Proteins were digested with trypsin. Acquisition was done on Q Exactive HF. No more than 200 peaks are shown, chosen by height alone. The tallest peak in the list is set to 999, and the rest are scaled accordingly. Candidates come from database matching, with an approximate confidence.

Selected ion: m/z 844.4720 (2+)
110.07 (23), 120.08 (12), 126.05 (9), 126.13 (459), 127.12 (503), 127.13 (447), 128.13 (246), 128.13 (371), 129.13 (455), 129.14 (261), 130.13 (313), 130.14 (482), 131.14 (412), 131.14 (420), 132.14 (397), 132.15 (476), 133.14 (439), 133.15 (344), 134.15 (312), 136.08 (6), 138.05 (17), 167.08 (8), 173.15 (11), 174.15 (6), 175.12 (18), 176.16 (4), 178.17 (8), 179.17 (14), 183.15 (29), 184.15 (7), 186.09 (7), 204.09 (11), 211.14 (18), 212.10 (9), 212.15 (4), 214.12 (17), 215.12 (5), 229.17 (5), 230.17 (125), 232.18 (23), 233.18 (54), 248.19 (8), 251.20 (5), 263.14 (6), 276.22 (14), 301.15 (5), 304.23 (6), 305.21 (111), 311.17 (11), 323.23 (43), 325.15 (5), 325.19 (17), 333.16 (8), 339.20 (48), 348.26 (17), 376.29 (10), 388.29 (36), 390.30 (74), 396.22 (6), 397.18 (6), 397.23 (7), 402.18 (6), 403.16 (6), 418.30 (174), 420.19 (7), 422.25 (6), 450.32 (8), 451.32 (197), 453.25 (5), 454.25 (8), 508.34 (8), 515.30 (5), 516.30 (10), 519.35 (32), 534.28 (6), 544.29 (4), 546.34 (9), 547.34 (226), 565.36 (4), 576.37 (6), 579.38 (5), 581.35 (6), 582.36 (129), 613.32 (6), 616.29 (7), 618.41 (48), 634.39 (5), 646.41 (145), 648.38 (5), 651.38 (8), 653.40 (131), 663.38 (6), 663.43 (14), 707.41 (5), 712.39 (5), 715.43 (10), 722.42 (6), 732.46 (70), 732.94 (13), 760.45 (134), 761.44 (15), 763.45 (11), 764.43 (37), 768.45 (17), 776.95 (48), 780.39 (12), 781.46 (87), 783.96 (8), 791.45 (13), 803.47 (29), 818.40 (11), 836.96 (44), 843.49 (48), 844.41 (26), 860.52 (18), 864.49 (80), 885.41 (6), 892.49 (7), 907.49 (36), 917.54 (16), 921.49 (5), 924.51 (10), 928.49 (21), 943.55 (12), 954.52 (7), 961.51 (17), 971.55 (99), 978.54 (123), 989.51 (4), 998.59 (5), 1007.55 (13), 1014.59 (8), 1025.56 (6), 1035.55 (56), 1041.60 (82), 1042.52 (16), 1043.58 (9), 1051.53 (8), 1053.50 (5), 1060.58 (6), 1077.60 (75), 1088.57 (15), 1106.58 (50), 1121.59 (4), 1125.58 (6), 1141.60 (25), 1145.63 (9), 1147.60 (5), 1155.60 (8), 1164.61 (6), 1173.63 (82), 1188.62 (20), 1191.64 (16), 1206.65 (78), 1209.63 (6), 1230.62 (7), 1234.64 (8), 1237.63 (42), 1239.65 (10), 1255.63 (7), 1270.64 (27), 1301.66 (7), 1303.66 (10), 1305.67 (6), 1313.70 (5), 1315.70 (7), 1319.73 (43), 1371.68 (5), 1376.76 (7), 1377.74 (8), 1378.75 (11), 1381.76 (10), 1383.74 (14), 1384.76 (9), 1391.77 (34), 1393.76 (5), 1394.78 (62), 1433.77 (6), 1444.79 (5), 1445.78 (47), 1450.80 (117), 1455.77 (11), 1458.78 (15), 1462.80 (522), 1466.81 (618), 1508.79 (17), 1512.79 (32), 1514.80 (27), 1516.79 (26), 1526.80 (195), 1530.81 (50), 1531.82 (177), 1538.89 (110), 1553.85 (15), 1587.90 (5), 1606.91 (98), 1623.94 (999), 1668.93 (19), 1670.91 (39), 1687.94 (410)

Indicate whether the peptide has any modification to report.
Yes, this peptide carries a TMTpro tag on the N-terminus, oxidation on M5 and a TMTpro tag on K9.

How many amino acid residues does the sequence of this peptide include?
9 residues in total.

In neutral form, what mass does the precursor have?
1686.929 Da, the result of (m/z minus 1.00728) times 2.

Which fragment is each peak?
m/z 127.12: reporter
m/z 130.14: reporter
m/z 132.15: reporter
m/z 126.13: reporter
m/z 129.13: reporter
m/z 127.13: reporter
m/z 133.14: reporter
m/z 131.14: reporter
m/z 131.14: reporter
m/z 1687.94: prec
m/z 132.14: reporter
m/z 128.13: reporter
m/z 133.15: reporter
m/z 130.13: reporter
m/z 134.15: reporter
m/z 129.14: reporter
m/z 128.13: reporter
m/z 547.34: b2
m/z 451.32: y1
m/z 418.30: b1
m/z 646.41: b3
m/z 760.45: b4
m/z 653.40: y3
m/z 582.36: y2
m/z 978.54: y6-CH4SO
m/z 305.21: cleaved tag
m/z 971.55: b6-CH4SO
m/z 781.46: y4
m/z 1173.63: b8-CH4SO
m/z 864.49: y5-CH4SO
m/z 1206.65: y8-CH4SO
m/z 1077.60: y7-CH4SO
m/z 390.30: a1
m/z 732.46: a4
m/z 1035.55: b6
m/z 1106.58: b7
m/z 843.49: b5-CH4SO
m/z 618.41: a3
m/z 1237.63: b8
m/z 764.43: y4-NH3
m/z 907.49: b5
m/z 519.35: a2
m/z 1270.64: y8
m/z 1141.60: y7
m/z 928.49: y5
m/z 1088.57: b7-H2O
m/z 1007.55: a6
m/z 763.45: y4-H2O
m/z 1209.63: a8

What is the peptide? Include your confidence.
[TMTpro]-LEVNM[Oxidation]QAMK[TMTpro] (confidence 99%)